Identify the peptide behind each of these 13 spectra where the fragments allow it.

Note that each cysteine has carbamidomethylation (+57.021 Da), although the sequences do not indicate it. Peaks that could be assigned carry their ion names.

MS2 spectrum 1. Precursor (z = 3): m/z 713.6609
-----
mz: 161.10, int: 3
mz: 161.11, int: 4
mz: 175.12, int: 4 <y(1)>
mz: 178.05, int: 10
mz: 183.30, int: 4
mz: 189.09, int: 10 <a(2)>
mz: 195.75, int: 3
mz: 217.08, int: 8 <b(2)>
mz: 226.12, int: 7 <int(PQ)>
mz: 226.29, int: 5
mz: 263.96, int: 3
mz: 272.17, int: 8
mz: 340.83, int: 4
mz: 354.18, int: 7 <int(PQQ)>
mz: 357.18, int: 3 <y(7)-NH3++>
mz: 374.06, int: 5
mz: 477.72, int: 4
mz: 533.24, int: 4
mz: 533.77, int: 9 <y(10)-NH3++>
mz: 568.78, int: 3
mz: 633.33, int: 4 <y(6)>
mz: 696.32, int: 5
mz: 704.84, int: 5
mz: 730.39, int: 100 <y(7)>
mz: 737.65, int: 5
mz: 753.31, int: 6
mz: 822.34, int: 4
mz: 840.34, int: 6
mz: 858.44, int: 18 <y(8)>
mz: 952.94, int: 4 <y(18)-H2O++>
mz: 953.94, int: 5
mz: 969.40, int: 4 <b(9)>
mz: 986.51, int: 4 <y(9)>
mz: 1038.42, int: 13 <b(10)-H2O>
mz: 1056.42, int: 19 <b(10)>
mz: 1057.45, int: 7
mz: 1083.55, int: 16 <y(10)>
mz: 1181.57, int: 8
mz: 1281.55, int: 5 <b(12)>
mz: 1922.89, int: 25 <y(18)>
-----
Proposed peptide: SEPSDHSTQSPQQPSNGSLR [highly likely]
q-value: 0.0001
Protein: Tight junction protein 1 (Tjp1, P39447)
Location: 320-339
Neutral mass: 2137.961 Da

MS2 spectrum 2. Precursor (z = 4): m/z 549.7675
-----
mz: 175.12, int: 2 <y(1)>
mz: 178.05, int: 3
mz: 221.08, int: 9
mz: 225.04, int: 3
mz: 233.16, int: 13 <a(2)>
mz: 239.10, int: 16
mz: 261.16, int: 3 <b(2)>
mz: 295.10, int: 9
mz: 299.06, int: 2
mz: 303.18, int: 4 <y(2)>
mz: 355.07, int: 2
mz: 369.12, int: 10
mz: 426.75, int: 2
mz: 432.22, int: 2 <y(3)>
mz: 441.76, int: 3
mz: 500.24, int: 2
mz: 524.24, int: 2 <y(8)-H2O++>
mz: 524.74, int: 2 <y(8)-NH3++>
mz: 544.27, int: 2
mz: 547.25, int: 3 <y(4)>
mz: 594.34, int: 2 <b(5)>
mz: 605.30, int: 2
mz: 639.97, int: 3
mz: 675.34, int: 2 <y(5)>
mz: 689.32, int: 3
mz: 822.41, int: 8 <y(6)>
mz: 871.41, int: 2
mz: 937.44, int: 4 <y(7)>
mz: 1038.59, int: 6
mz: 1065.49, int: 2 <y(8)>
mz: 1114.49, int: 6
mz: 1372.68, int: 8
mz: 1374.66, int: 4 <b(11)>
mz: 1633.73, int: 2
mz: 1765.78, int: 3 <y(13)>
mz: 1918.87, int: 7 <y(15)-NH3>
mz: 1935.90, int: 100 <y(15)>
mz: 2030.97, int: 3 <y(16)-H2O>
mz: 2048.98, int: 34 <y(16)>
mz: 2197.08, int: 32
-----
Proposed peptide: FLGLYRDEHQDFKDEQR [almost certain]
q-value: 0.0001
Protein: Small ribosomal subunit protein mS33 (Mrps33, Q9D2R8)
Location: 67-83
Neutral mass: 2195.041 Da

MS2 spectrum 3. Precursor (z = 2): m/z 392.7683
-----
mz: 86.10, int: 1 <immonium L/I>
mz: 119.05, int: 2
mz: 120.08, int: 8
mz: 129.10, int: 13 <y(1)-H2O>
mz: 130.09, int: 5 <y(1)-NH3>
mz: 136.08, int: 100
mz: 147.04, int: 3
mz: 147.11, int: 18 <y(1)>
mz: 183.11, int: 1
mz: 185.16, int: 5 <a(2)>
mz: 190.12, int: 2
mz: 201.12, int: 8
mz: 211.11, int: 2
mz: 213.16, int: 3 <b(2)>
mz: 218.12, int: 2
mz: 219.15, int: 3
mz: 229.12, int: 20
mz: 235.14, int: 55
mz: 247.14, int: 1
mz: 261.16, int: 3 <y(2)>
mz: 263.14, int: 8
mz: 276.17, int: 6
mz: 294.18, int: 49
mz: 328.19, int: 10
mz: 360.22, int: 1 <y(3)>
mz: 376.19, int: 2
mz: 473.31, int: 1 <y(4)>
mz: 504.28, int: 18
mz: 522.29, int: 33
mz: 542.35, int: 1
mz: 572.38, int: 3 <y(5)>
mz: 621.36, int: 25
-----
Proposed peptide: VIVLVNK [highly likely]
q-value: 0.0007
Protein: Interferon-induced helicase C domain-containing protein 1 (Ifih1, Q8R5F7)
Location: 360-366
Neutral mass: 783.522 Da

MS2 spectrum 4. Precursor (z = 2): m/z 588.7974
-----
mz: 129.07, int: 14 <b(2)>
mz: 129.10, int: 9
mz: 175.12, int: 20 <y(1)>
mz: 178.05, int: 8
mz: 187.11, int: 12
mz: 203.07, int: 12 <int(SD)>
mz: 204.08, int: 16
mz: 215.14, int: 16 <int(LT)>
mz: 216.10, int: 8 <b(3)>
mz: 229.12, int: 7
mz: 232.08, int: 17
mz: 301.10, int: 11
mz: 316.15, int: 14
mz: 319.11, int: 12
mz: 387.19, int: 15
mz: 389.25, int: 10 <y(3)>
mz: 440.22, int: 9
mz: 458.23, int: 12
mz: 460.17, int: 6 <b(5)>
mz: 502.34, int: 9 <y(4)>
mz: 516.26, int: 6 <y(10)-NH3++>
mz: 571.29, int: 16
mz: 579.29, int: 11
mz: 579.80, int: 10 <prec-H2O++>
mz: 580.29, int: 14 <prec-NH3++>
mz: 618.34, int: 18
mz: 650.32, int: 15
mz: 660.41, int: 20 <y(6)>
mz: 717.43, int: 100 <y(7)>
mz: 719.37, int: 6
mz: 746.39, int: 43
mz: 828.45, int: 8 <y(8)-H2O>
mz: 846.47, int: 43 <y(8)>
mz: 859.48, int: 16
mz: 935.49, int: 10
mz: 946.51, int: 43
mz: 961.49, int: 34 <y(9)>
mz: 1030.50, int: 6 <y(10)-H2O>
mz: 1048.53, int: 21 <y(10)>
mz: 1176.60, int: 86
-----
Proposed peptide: GASDEGASLTLR [almost certain]
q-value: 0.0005
Protein: Obscurin-like protein 1 (Obsl1, D3YYU8)
Location: 184-195
Neutral mass: 1175.580 Da

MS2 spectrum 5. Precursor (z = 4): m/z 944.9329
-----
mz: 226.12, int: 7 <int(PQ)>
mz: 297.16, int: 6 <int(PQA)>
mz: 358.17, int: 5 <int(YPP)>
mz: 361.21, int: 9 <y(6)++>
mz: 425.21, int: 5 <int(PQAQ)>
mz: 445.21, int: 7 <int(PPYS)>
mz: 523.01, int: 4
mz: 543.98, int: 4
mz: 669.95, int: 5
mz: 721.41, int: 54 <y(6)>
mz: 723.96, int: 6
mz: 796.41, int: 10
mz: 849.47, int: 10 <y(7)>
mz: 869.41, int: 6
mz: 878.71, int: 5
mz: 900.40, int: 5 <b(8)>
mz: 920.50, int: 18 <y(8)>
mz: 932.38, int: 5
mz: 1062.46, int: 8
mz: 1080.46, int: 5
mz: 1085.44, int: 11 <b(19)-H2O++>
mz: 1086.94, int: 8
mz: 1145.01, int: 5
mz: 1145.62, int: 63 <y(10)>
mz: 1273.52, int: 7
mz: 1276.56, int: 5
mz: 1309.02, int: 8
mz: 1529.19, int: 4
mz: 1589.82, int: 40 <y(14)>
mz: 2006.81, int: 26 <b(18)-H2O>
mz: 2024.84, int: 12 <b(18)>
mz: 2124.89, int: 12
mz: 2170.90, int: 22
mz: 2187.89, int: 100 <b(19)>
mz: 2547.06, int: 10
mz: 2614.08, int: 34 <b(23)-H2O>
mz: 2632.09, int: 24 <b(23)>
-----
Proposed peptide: SSEPVREDSSGM[Oxidation]HHENQTYPPYSPQAQPQAIHR [about even]
Neutral mass: 3775.702 Da

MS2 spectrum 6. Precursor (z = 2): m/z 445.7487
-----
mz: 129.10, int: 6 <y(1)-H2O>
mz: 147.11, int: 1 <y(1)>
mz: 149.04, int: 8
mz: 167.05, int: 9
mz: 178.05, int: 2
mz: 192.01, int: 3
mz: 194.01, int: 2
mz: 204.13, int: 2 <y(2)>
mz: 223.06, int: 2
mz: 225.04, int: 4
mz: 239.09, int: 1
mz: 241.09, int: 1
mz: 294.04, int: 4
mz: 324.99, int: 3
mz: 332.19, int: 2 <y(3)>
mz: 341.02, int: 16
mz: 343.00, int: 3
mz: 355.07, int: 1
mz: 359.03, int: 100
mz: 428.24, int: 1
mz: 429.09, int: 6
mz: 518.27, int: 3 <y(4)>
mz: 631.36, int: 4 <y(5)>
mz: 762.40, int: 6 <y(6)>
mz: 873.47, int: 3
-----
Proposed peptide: KMLWQGK [highly likely]
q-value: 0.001
Protein: Arginine/serine-rich coiled-coil protein 2 (Rsrc2, A2RTL5)
Location: 278-284
Neutral mass: 889.483 Da

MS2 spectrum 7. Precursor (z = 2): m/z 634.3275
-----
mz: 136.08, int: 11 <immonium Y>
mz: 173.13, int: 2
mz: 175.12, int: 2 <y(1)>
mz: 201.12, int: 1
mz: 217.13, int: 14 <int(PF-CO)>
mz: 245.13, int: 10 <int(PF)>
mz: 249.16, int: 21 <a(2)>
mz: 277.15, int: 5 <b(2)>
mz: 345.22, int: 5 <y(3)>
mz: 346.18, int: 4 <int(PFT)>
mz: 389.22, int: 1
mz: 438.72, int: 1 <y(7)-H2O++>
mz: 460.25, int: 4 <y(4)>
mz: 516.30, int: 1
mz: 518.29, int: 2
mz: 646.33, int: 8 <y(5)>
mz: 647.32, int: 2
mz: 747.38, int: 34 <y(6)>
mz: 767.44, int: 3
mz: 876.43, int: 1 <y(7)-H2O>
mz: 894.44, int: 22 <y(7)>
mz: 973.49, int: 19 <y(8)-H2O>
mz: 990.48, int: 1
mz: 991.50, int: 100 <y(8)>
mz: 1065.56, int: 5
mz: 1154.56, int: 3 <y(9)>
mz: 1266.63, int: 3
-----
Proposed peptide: LYPFTWDAVR [almost certain]
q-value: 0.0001
Protein: Maltose/maltodextrin-binding periplasmic protein (malE, P0AEX9)
Location: 115-124
Neutral mass: 1266.640 Da

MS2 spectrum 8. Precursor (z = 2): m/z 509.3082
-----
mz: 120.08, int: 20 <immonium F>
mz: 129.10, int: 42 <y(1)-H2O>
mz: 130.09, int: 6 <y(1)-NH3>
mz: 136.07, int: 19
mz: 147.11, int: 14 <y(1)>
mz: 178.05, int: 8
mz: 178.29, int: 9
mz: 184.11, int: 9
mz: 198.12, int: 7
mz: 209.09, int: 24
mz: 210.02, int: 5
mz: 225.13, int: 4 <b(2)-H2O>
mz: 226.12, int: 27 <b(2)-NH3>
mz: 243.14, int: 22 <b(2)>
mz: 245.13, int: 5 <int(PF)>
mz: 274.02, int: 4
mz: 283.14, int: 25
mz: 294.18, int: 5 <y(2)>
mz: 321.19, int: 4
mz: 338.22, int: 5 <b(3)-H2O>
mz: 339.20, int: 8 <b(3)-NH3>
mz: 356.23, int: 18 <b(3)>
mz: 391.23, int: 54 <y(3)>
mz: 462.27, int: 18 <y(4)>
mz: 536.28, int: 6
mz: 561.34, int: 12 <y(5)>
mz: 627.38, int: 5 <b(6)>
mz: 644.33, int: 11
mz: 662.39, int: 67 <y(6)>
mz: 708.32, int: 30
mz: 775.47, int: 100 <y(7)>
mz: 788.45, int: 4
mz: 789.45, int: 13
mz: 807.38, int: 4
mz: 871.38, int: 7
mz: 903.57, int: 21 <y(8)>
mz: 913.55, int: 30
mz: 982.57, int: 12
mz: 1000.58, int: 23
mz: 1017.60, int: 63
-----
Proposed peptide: NKLTVAPFK [almost certain]
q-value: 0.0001
Protein: Lamina-associated polypeptide 2, isoforms alpha/zeta (Tmpo, Q61033)
Location: 665-673
Neutral mass: 1016.602 Da

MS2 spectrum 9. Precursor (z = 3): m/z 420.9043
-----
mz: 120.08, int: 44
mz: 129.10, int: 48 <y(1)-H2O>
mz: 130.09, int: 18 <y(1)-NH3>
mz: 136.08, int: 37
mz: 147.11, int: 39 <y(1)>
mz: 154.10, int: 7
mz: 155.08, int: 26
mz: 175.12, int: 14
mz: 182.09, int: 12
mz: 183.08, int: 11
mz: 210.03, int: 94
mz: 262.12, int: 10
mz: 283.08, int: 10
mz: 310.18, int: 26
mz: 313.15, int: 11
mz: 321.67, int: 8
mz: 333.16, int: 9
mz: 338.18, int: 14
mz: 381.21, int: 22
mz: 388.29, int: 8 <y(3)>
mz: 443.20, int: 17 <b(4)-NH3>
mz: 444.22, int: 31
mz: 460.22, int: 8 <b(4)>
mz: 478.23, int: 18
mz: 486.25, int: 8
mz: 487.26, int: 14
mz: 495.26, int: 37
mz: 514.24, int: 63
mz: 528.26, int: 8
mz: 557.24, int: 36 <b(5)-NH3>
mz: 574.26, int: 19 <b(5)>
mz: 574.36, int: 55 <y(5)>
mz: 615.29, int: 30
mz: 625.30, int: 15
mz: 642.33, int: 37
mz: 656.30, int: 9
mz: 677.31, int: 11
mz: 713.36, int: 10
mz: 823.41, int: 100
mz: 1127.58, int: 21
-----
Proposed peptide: KAMENIGELKK [almost certain]
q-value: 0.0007
Protein: Probable ATP-dependent RNA helicase DDX46 (Ddx46, Q569Z5)
Location: 177-187
Neutral mass: 1259.691 Da

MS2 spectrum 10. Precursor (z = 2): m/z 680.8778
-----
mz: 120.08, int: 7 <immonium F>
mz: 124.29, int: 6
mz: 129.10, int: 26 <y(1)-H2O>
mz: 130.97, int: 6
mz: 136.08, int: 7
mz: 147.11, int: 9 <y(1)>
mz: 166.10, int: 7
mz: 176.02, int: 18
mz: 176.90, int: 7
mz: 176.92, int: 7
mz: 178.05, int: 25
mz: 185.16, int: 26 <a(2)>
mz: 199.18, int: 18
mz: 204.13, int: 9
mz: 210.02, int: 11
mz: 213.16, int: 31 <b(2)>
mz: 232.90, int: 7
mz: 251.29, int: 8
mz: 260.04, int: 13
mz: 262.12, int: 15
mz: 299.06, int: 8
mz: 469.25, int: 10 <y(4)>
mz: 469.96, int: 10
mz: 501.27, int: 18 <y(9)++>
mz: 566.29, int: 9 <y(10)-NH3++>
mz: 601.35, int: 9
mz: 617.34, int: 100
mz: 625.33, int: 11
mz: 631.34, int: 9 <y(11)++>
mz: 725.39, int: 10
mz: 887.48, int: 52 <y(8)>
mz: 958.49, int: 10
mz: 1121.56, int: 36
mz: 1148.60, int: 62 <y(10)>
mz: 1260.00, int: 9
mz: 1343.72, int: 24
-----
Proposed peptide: VLFNPLHAHGQK [almost certain]
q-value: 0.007
Protein: CCN family member 1 (Ccn1, P18406)
Location: 215-226
Neutral mass: 1359.741 Da

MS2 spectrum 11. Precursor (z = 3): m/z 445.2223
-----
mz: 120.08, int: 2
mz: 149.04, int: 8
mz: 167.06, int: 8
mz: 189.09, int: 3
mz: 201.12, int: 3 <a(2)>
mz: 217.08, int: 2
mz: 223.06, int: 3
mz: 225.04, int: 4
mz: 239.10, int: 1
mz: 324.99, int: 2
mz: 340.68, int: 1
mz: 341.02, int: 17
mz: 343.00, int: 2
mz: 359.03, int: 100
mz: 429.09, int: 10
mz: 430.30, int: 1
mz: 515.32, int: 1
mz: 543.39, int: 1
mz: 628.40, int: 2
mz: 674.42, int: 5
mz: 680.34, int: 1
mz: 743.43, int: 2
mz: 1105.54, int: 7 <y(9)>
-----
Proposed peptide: DLSQMADELRR [about even]
Neutral mass: 1332.645 Da

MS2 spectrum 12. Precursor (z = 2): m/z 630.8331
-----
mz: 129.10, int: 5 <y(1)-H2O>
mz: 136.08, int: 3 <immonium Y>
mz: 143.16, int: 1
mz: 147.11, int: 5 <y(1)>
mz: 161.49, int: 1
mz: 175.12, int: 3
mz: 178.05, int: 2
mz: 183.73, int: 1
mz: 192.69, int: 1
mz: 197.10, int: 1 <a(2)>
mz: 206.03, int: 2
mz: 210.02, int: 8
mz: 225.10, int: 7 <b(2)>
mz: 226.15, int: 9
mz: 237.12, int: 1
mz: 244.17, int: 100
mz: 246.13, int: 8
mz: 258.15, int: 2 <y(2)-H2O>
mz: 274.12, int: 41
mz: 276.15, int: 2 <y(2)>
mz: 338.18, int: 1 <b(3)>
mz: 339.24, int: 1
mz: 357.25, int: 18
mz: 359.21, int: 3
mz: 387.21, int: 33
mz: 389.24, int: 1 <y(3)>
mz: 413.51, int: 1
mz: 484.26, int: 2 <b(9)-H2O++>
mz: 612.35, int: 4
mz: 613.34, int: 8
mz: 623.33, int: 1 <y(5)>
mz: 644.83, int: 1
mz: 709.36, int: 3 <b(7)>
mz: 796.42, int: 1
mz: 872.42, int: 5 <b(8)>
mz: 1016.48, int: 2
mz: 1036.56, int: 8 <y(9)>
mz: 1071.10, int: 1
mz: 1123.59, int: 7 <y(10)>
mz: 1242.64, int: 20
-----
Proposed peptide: HSLQTAAYLEK [almost certain]
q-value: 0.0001
Protein: Nesprin-2 (Syne2, Q6ZWQ0)
Location: 5459-5469
Neutral mass: 1259.652 Da

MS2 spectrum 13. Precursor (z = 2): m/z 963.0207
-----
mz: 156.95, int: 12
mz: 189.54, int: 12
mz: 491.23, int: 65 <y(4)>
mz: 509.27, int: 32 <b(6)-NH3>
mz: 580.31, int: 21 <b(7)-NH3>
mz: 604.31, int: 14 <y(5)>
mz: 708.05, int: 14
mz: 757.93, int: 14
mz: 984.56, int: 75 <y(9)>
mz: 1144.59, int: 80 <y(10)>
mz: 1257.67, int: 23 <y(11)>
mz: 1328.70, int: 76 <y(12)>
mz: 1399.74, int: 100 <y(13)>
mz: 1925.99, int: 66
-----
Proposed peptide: LGNAGIAALCPGLLLPSCK [highly likely]
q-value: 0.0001
Protein: Ribonuclease inhibitor (Rnh1, Q91VI7)
Location: 234-252
Neutral mass: 1924.027 Da

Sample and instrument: Sample origin: Mus musculus. The study asks which proteins interact with the deneddylase SENP8 in the mouse spermatogonial cell line GC-1. Flag-tagged SENP8 was overexpressed and pulled down with anti-Flag beads, and the pull-down was compared with a negative control pull-down by label-free LC-MS/MS. The digest was prepared with trypsin. Instrument for these spectra: Orbitrap Fusion Lumos. Fragment peaks have been charge-reduced to 1+ wherever their charge could be determined.